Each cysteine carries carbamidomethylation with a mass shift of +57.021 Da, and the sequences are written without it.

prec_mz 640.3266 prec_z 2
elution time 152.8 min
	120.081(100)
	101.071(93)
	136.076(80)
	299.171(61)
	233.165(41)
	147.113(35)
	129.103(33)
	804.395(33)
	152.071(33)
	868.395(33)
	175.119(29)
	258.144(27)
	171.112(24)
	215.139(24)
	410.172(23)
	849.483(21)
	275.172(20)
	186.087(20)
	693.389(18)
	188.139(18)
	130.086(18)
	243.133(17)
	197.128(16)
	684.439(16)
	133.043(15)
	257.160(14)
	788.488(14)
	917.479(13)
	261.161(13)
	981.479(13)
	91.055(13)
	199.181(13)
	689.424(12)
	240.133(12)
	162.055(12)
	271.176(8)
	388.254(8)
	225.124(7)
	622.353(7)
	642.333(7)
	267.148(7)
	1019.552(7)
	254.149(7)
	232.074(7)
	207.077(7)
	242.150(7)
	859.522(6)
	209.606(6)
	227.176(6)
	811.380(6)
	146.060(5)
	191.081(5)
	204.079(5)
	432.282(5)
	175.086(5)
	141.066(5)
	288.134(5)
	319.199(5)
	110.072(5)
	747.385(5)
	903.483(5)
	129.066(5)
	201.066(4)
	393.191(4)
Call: LGQLGSW(+31.99)LAM(+15.99)R
Conf.: 85%
Mods: dioxidation on W7 and oxidation on M10; Molecular formula: C55H90N16O17S; Calculated monoisotopic mass: 1278.6391 Da; Precursor error: -0.3 ppm; Cleavages seen: 6 of 10; Neutral mass: 1278.639 Da; Stretches of unproven order: L1-G2, S6-L8, A9-M10
Fragment annotation:
* 101.07 = immonium Q
* 299.17 = b3
* 804.40 = y7-CH4SO
* 868.40 = y7
* 175.12 = y1
* 171.11 = b2
* 917.48 = y8-CH4SO
* 981.48 = y8
* 271.18 = a3
* 811.38 = y6
* 393.19 = y3

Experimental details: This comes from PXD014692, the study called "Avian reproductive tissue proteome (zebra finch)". The biological material was derived from Taeniopygia guttata. Gonads dounced in RIPA buffer, 150 µg protein run on NuPAGE gel, 4 molecular-weight fractions per sample, in-gel trypsin digestion, StageTip desalting; EASY-nLC 1200 C18 215-min gradient, Q Exactive HF Top20 DDA, MaxQuant LFQ. Sample conditions: run type: fraction series; extract: RIPA buffer protein extract, SDS-PAGE in-gel tryptic digest. Digestion of the proteins employed trypsin. Ions fragmented via HCD.